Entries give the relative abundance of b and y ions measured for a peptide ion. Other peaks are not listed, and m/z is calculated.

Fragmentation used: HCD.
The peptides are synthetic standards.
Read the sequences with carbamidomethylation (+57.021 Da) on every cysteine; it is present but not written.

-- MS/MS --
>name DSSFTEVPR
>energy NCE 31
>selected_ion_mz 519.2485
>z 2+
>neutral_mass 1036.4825
175.119:8.0% = y1+
203.066:12.0% = b2+
272.172:35.0% = y2+
290.098:6.0% = b3+
301.169:2.0% = y5++
371.240:29.0% = y3+
374.703:2.0% = y6++
500.283:38.0% = y4+
601.330:100.0% = y5+
748.399:44.0% = y6+
835.431:33.0% = y7+

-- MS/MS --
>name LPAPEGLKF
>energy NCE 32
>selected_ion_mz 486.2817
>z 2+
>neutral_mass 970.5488
166.086:12.0% = y1+
211.144:25.0% = b2+
282.181:11.0% = b3+
294.181:16.0% = y2+
345.695:41.0% = y6++
381.213:4.0% = y7++
407.265:1.0% = y3+
429.740:61.0% = y8++
464.287:11.0% = y4+
508.277:2.0% = b5+
565.298:22.0% = b6+
593.329:5.0% = y5+
678.382:8.0% = b7+
690.382:100.0% = y6+
761.419:40.0% = y7+
806.477:2.0% = b8+
858.472:32.0% = y8+

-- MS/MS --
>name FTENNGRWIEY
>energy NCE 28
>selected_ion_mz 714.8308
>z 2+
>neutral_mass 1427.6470
182.081:100.0% = y1+
249.123:36.0% = b2+
311.124:15.0% = y2+
503.230:15.0% = b8++
559.773:13.0% = b9++
624.294:27.0% = b10++
823.410:31.0% = y6+
937.453:29.0% = y7+
1005.454:35.0% = b8+
1051.496:51.0% = y8+
1118.538:68.0% = b9+
1180.538:58.0% = y9+
1247.580:26.0% = b10+
1281.586:15.0% = y10+

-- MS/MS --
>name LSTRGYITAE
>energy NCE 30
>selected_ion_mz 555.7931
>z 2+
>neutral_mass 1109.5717
148.060:100.0% = y1+
201.123:13.0% = b2+
219.098:100.0% = y2+
320.145:24.0% = y3+
446.748:20.0% = b8++
458.272:5.0% = b4+
482.267:10.0% = b9++
499.251:7.0% = y9++
596.293:4.0% = y5+
678.357:34.0% = b6+
791.441:92.0% = b7+
892.489:88.0% = b8+
910.463:10.0% = y8+
963.526:52.0% = b9+
997.495:13.0% = y9+

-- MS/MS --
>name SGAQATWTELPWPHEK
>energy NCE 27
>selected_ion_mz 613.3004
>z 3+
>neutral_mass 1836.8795
145.061:16.0% = b2+
147.113:5.0% = y1+
216.098:14.0% = b3+
255.637:2.0% = y4++
276.155:3.0% = y2+
344.156:7.0% = b4+
397.203:34.0% = y6++
413.214:5.0% = y3+
415.194:6.0% = b5+
453.745:7.0% = y7++
510.267:53.0% = y4+
516.241:4.0% = b6+
568.790:2.0% = y9++
661.830:7.0% = y10++
696.346:8.0% = y5+
702.321:6.0% = b7+
712.354:8.0% = y11++
747.872:14.0% = y12++
793.399:100.0% = y6+
811.902:6.0% = y13++
847.420:4.0% = y14++
875.931:1.0% = y15++
906.483:13.0% = y7+
932.411:12.0% = b9+
1035.526:9.0% = y8+
1045.495:3.0% = b10+
1136.573:12.0% = y9+
1322.653:3.0% = y10+
1423.700:1.0% = y11+

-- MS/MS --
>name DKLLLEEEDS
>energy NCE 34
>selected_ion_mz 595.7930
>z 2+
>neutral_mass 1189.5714
106.050:77.0% = y1+
221.077:100.0% = y2+
244.129:36.0% = b2+
350.119:12.0% = y3+
356.716:1.0% = b6++
357.213:53.0% = b3+
470.297:68.0% = b4+
479.162:8.0% = y4+
583.381:34.0% = b5+
608.205:6.0% = y5+
712.424:17.0% = b6+
721.289:4.0% = y6+
841.467:12.0% = b7+
970.509:7.0% = b8+
1085.536:9.0% = b9+

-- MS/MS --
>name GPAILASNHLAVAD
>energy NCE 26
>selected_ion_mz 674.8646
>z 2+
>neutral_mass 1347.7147
134.045:11.0% = y1+
155.081:29.0% = b2+
205.082:72.0% = y2+
226.119:97.0% = b3+
304.150:31.0% = y3+
339.203:99.0% = b4+
375.187:5.0% = y4+
431.233:10.0% = b9++
452.287:50.0% = b5+
487.775:21.0% = b10++
488.271:12.0% = y5+
523.293:82.0% = b11++
562.309:2.0% = y11++
572.827:72.0% = b12++
608.346:35.0% = b13++
610.356:4.0% = b7+
625.330:8.0% = y6+
646.354:12.0% = y13++
724.399:1.0% = b8+
739.373:9.0% = y7+
826.405:36.0% = y8+
861.458:8.0% = b9+
897.442:83.0% = y9+
974.542:14.0% = b10+
1010.527:100.0% = y10+
1045.579:65.0% = b11+
1123.611:18.0% = y11+
1144.647:39.0% = b12+
1194.648:9.0% = y12+

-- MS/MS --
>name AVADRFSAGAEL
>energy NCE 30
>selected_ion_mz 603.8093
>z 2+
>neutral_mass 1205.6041
132.102:28.0% = y1+
171.113:44.0% = b2+
242.150:4.0% = b3+
261.145:10.0% = y2+
332.182:7.0% = y3+
438.222:11.0% = b9++
460.240:8.0% = y5+
473.741:5.0% = b10++
513.278:8.0% = b5+
538.262:7.0% = b11++
547.272:6.0% = y6+
660.346:6.0% = b6+
747.378:22.0% = b7+
818.416:21.0% = b8+
875.437:41.0% = b9+
946.474:100.0% = b10+
965.469:9.0% = y9+
1036.506:43.0% = y10+
1075.517:51.0% = b11+

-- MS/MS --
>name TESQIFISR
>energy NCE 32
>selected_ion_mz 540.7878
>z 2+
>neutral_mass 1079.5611
175.119:6.0% = y1+
231.098:40.0% = b2+
262.151:13.0% = y2+
318.130:4.0% = b3+
375.235:13.0% = y3+
446.188:4.0% = b4+
522.303:55.0% = y4+
559.272:2.0% = b5+
635.388:41.0% = y5+
763.446:19.0% = y6+
850.478:100.0% = y7+
979.521:5.0% = y8+

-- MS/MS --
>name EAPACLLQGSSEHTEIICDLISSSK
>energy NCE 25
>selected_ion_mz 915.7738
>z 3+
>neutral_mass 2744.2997
201.087:27.3% = b2+
408.209:27.3% = y4+
529.208:9.1% = b5+
642.292:9.1% = b6+
683.350:18.2% = y12++
755.376:9.1% = b7+
859.917:18.2% = y15++
903.433:18.2% = y16++
909.435:27.3% = y8+
931.944:100.0% = y17++
995.973:54.5% = y18++
1022.519:27.3% = y9+
1052.515:90.9% = y19++
1109.057:36.4% = y20++
1135.603:9.1% = y10+
1189.072:45.4% = y21++
1224.591:27.3% = y22++
1264.645:9.1% = y11+
1273.117:36.4% = y23++
1365.693:9.1% = y12+

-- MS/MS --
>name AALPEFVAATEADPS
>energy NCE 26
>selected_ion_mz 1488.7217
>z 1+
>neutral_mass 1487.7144
203.103:6.0% = y2+
256.166:2.0% = b3+
318.130:3.0% = y3+
353.218:2.0% = b4+
482.261:7.0% = b5+
619.257:3.0% = y6+
629.329:34.0% = b6+
690.294:4.0% = y7+
728.398:100.0% = b7+
761.331:13.0% = y8+
799.435:94.0% = b8+
860.400:3.0% = y9+
870.472:93.0% = b9+
971.520:40.0% = b10+
1007.468:3.0% = y10+
1100.562:29.0% = b11+
1171.599:35.0% = b12+
1233.563:19.0% = y12+
1286.626:70.0% = b13+
1346.647:4.0% = y13+
1383.679:2.0% = b14+

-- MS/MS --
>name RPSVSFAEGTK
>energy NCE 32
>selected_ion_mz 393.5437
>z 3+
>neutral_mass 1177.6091
147.113:28.0% = y1+
248.160:16.0% = y2+
253.134:1.0% = y5++
254.161:33.0% = b2+
264.150:3.0% = b5++
305.182:61.0% = y3+
326.669:3.0% = y6++
337.685:1.0% = b6++
341.193:61.0% = b3+
434.225:40.0% = y4+
440.262:54.0% = b4+
505.262:100.0% = y5+
527.294:66.0% = b5+
652.330:33.0% = y6+
674.362:26.0% = b6+
739.362:24.0% = y7+
745.399:5.0% = b7+

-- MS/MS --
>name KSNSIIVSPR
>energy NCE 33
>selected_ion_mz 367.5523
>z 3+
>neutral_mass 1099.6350
175.119:46.0% = y1+
216.134:3.0% = b2+
272.172:26.0% = y2+
330.177:7.0% = b3+
359.204:52.0% = y3+
417.209:25.0% = b4+
458.272:100.0% = y4+
530.293:19.0% = b5+
571.356:56.0% = y5+
643.377:5.0% = b6+

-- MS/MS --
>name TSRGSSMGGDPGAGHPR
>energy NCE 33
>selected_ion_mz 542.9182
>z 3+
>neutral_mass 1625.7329
175.119:4.0% = y1+
269.148:3.0% = y5++
272.172:17.0% = y2+
297.659:5.0% = y6++
345.188:1.0% = b3+
346.185:100.0% = y7++
409.231:4.0% = y3+
466.252:21.0% = y4+
468.696:4.0% = b10++
537.289:16.0% = y5+
545.733:3.0% = b12++
576.274:12.0% = b6+
594.311:59.0% = y6+
691.363:54.0% = y7+
707.314:13.0% = b7+
764.336:5.0% = b8+
806.390:2.0% = y8+
821.357:12.0% = b9+
920.433:4.0% = y10+
936.384:88.0% = b10+
1090.458:1.0% = b12+